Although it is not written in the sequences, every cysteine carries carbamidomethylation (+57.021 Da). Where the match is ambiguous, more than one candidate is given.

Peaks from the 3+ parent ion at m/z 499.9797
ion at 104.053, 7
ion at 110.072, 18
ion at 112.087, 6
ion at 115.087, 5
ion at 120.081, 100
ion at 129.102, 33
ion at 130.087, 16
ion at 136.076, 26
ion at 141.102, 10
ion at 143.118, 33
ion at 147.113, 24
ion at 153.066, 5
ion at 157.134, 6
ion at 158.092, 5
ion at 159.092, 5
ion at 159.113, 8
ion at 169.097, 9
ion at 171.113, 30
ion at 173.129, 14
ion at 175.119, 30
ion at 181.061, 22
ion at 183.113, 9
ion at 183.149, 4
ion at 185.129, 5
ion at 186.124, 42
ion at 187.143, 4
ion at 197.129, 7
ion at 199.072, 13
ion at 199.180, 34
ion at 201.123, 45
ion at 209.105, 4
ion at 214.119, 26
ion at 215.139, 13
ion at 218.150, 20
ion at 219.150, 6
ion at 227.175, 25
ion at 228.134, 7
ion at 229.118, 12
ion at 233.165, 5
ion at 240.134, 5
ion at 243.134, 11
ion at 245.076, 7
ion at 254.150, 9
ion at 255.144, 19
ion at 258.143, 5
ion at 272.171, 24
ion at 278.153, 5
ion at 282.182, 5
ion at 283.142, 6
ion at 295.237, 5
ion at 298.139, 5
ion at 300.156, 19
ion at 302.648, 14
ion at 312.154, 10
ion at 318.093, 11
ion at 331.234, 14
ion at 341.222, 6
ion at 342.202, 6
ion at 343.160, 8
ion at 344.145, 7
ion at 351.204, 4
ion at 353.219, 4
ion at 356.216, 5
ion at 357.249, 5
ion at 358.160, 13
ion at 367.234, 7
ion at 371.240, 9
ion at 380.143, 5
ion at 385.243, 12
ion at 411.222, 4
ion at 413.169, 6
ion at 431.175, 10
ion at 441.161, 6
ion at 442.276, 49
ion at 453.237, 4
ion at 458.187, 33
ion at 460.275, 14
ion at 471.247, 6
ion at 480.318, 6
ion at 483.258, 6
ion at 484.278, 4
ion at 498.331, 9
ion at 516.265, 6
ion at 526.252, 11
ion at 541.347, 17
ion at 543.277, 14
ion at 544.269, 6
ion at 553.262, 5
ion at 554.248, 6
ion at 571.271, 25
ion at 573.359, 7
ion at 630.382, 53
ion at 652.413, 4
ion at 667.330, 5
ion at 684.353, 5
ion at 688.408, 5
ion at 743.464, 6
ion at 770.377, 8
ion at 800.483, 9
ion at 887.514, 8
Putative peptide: ILLTGLSGLGLEIAK 99%
Chemical formula: C69H124N16O20
Monoisotopic mass: 1496.9178 Da
Precursor mass error: -0.3 ppm
Share of listed intensity explained: 28%
Backbone bonds with an ion: 11 of 14
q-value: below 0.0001
Protein match: E1 ubiquitin-activating enzyme (EmuJ_000711500, A0A068Y8K3)
Residues: 70-84
Observed mass: 1496.917 Da
Labelled peaks:
y1-18: 129.10
y1-17: 130.09
y1: 147.11
a2: 199.18
y2-17: 201.12
y2: 218.15
b2: 227.18
int GLG: 228.13
int GLS-18: 240.13
int GLS: 258.14
int GLE: 300.16
y3: 331.23
int LEI: 356.22
int LLTG: 385.24
y4: 460.28
b5-18: 480.32
b5: 498.33
y5: 573.36
y6: 630.38
y7: 743.46
y8: 800.48
y9: 887.51

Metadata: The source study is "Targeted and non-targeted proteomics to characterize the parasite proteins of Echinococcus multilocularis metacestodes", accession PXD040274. The sample was sourced from Echinococcus multilocularis. The sample: material: metacestode vesicle tissue; method: nanoLC C18, Q Exactive, data-dependent label-free. For digestion, trypsin was used. Fragmentation: HCD.